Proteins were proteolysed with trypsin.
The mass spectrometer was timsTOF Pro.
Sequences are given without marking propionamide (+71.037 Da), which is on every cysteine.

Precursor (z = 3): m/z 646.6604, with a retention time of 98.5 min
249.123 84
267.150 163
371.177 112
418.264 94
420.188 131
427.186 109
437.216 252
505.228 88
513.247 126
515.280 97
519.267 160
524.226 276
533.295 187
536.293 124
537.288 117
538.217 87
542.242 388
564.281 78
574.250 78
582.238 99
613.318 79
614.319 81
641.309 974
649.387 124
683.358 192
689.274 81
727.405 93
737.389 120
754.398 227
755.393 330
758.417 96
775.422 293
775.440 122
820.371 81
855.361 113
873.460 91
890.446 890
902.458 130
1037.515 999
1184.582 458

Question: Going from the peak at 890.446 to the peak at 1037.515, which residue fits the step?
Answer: Gap 147.069: phenylalanine (F), residue mass 147.068.

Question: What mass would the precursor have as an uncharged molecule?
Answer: 1936.959 Da, where the mass equals 3 times (m/z − 1.00728).

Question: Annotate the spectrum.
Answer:
mz,ion
418.264,y4
533.295,y5
267.150,y5++
775.422,y7
890.446,y8
1037.515,y9
519.267,y9++
1184.582,y10
542.242,b5
641.309,b6
754.398,b7
515.280,y5-H2O
437.216,y8-NH3++
524.226,b5-H2O
613.318,a6
371.177,internal-PCV
505.228,internal-FDEL

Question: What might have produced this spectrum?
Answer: QAAPCVLFFDELDSIAK 99%

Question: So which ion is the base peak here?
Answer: The ion y9 gives the peak at m/z 1037.515; it corresponds to the last 9 residues (FDELDSIAK), charge 1+.